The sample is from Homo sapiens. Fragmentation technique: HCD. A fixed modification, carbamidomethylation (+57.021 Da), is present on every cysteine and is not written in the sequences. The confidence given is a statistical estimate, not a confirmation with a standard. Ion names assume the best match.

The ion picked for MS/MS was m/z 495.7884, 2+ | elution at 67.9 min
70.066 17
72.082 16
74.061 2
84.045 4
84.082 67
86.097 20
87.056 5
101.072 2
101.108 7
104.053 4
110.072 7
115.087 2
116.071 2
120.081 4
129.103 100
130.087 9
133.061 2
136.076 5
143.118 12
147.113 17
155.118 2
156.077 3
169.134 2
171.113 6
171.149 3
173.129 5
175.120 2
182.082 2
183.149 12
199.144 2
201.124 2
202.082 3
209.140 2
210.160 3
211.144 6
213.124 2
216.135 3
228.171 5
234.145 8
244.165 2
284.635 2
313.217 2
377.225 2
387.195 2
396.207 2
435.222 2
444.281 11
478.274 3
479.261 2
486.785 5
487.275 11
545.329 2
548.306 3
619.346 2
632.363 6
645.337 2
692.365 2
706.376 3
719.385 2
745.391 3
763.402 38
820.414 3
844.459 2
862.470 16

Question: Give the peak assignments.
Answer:
- y1 +K, 147.11
- y2 +S, 234.15
- y4 +PL, 444.28
- y5 +T, 545.33
- y6 +S, 632.36
- y7 +M, 763.40
- y8 +V, 862.47
- b2 +KV, 228.17
- b8, 844.46
- y1-H2O, 129.10
- y1-NH3, 130.09
- y2-H2O, 216.14
- y7-H2O, 745.39
- b2-H2O, 210.16
- b2-NH3, 211.14
- a1, 101.11
- prec-H2O^2, 486.79
- prec-NH3^2, 487.28
- internal LS-CO, 173.13
- internal LS, 201.12
- imm(P), 70.07
- imm(V), 72.08
- imm(T), 74.06
- imm(K-NH3), 84.08
- imm(L/I), 86.10
- imm(M), 104.05

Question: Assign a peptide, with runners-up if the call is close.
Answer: KVMSTPLSK [99%]

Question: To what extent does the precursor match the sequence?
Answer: The calculated m/z comes out at 495.7863, for an error of +4.3 ppm.